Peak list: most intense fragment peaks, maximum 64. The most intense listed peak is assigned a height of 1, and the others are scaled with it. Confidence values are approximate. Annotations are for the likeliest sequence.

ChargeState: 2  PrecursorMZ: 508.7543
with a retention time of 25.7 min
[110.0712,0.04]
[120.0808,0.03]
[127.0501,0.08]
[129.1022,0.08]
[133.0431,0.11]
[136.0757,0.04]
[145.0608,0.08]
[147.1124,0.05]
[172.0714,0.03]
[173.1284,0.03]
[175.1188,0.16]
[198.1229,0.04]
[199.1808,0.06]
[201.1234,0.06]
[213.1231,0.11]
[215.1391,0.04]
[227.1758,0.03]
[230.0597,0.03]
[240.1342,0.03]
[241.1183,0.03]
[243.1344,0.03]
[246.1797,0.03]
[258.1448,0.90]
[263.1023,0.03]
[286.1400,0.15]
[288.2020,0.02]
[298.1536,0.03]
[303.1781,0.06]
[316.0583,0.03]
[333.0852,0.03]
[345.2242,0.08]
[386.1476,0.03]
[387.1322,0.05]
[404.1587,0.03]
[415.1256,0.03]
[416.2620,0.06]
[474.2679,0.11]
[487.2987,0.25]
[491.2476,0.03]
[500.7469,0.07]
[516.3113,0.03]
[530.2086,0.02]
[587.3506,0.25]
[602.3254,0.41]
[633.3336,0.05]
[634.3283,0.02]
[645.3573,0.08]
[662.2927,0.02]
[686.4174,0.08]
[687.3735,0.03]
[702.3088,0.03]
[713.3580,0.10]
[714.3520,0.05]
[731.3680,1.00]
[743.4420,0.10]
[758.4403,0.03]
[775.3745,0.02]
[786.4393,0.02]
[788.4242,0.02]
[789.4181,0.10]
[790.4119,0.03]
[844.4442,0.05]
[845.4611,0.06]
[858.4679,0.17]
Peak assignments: 175.1188 [y(1) +R] | 303.1781 [y(2) +Q] | 416.2620 [y(3) +L] | 487.2987 [y(4) +A] | 602.3254 [y(5) +D] | 731.3680 [y(6) +E] | 844.4442 [y(7) +L] | 286.1400 [b(2) +(cam)-DL] | 530.2086 [b(4) +ED] | 713.3580 [y(6)-H2O] | 145.0608 [a(1)] | 258.1448 [a(2)] | 215.1391 [int(LE-CO)] | 243.1344 [int(LE)]
Possible identities:
1. (cam)-DLEDALQR, probability 75%
2. D(cam)LEDALQR, probability 15%
Same sequence; the site is what is uncertain.
Measured neutral mass: 1015.494 Da

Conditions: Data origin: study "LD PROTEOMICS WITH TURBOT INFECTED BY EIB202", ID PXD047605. This one is from Scophthalmus maximus. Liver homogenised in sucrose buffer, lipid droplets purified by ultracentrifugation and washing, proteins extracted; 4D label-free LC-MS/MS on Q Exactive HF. Recorded for this sample: material: liver lipid droplets; time: 48 hours post-injection; treatment: PBS injection (control). The digesting enzyme was trypsin. Recorded with HCD fragmentation (instrument: Q Exactive HF).